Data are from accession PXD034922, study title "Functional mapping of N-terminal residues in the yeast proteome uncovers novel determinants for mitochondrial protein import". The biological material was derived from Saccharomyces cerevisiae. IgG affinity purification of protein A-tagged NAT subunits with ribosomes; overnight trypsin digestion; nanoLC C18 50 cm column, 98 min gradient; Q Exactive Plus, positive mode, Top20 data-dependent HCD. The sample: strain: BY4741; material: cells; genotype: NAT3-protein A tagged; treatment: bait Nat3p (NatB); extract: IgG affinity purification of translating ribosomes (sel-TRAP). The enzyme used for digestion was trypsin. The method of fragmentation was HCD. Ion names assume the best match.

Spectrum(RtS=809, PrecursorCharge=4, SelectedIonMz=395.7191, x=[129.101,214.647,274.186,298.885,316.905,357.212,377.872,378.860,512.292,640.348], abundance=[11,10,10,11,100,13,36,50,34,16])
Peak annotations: 274.186 y2; 512.292 y4; 640.348 y5; 357.212 b3
ID: VKEVQEQVQHTVR
Confidence in the match: 90%
PTMs: none
Formula: C67H114N22O22
Theoretical neutral mass: 1578.8478 Da
Error: -0.3 ppm
Intensity explained: 25%
Cleavages seen: 4 of 12
Precursor neutral mass: 1578.847 Da